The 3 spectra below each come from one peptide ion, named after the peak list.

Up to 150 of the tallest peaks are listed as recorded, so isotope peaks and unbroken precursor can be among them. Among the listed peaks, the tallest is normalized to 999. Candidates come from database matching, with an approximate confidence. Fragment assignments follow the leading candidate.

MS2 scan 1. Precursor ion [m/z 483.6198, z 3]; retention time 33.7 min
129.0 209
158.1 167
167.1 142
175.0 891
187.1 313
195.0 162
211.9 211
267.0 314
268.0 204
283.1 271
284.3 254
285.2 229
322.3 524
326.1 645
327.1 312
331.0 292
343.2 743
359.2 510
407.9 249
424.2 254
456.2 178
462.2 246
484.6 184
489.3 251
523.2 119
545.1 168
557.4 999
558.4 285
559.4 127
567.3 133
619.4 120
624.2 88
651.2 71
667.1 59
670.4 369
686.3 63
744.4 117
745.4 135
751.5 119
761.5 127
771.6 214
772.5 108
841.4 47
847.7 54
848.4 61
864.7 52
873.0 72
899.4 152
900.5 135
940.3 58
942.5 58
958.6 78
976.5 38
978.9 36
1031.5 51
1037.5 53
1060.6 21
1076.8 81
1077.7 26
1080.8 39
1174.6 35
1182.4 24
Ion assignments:
158.1 → y1-NH3
175.0 → y1
211.9 → b3²⁺
343.2 → y3
456.2 → y4
557.4 → y5
558.4 → y5 iso1
670.4 → y6
771.6 → y7
772.5 → y7 iso1
899.4 → y8
976.5 → b8-NH3
Best candidate: KRHQQTITIPAR (confidence 0.99)
Modifications: none

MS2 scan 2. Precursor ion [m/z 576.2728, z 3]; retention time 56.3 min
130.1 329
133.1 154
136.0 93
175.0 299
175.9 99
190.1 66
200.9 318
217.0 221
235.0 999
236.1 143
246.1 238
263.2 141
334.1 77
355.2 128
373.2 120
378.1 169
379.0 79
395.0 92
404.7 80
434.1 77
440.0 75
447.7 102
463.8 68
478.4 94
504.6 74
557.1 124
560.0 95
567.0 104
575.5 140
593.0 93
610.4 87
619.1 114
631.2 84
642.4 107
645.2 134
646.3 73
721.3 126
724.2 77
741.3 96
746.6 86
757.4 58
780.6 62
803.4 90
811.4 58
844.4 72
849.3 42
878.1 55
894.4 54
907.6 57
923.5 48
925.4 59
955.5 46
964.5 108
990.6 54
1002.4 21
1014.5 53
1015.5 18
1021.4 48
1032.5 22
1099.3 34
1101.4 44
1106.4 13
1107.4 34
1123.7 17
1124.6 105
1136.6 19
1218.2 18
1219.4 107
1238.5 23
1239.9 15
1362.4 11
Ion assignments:
130.1 → y1-NH3
235.0 → a2
246.1 → y2
263.2 → b2
378.1 → b3
447.7 → y8²⁺
619.1 → y11²⁺
642.4 → y6
741.3 → b13²⁺
757.4 → y7
894.4 → y8
1123.7 → y10
Best candidate: DFDIIDNHDGTHTVK (confidence 0.98)
Modifications: none

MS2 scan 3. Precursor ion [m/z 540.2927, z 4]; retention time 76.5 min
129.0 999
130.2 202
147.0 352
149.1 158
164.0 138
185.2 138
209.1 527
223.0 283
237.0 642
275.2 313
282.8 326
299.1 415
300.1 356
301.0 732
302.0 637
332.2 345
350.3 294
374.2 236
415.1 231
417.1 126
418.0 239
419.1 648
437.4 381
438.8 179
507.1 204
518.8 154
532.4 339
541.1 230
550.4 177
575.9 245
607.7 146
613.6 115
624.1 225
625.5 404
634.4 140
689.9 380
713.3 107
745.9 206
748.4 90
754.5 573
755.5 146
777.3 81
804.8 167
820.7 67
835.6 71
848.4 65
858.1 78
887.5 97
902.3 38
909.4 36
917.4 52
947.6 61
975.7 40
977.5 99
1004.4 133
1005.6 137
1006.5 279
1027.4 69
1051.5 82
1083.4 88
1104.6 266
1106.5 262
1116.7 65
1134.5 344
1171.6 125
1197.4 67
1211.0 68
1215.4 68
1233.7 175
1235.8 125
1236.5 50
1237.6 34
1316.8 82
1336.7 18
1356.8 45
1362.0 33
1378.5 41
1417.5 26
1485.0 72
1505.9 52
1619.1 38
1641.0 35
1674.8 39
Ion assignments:
129.0 → y1-H2O
147.0 → y1
209.1 → a2
237.0 → b2
275.2 → y2
332.2 → b3-H2O
350.3 → b3
374.2 → y3
419.1 → b4-H2O
437.4 → b4
518.8 → y8²⁺
532.4 → b5-H2O
550.4 → b5
575.9 → y9²⁺
625.5 → y10²⁺
689.9 → y11²⁺
713.3 → b12²⁺
745.9 → y12-NH3²⁺ or y12-H2O²⁺
754.5 → y12²⁺
804.8 → y13²⁺
909.4 → b8
1006.5 → b17²⁺
1104.6 → b10-H2O
1378.5 → y11
Best candidate: HVLSLTEEVNRFTEEVKK (confidence 0.99)
Modifications: none

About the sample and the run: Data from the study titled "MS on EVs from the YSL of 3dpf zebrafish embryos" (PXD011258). Origin (species): Danio rerio. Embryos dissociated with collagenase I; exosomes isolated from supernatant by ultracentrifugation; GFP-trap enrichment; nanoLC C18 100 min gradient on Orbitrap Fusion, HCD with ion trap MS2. For digestion, trypsin was used. Fragmentation: HCD; instrument: LTQ Orbitrap. Fragment m/z values are accurate only to about 0.5.